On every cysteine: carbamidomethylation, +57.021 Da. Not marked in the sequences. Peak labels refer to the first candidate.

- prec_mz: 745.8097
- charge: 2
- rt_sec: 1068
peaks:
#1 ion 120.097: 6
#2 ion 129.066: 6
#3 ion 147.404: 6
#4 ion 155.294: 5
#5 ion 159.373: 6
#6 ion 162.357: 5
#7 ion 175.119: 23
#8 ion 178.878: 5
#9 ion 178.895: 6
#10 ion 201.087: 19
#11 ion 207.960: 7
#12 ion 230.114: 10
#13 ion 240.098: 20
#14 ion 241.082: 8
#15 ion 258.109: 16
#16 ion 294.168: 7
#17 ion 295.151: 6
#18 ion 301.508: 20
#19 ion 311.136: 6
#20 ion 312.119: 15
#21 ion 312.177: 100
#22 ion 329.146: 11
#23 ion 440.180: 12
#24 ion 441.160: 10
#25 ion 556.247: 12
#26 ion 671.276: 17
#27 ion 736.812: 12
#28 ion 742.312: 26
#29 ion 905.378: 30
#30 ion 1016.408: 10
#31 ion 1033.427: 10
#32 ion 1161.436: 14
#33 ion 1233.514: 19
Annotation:
* 175.119 = y1
* 312.177 = y2
* 556.247 = y4
* 671.276 = y5
* 742.312 = y6
* 905.378 = y7
* 1033.427 = y8
* 1233.514 = y10
* 258.109 = b2
* 329.146 = b3
* 294.168 = y2-H2O
* 295.151 = y2-NH3
* 1016.408 = y8-NH3
* 240.098 = b2-H2O
* 241.082 = b2-NH3
* 311.136 = b3-H2O
* 312.119 = b3-NH3
* 440.180 = b4-H2O
* 441.160 = b4-NH3
* 1161.436 = b10-H2O
* 230.114 = a2
* 736.812 = p-H2O++
* 201.087 = EA internal
Likeliest peptide: QEAEQYADEDHR, 99%
Chemical formula: C60H87N19O26; Bonds covered: 9 of 11; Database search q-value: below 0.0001; Protein match: Chaperone protein DnaK (dnaK, A0ABY6IB50); Residues: 488-499; Measured neutral mass: 1489.605 Da

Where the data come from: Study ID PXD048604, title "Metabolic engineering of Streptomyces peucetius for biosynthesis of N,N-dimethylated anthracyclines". The sample derives from Streptomyces peucetius subsp. caesius. The industrial Streptomyces peucetius strain G001 was engineered with aclarubicin and rhodomycin pathway genes and a dnrS deletion to produce N,N-dimethylated anthracyclines. Label-free quantitative proteomics of the engineered strain MAG304, grown in E1 medium and harvested after 2, 3 or 4 days, was used to check whether the P450 DoxA is abundant enough. For digestion, trypsin was used. Measured on Q Exactive HF (HCD).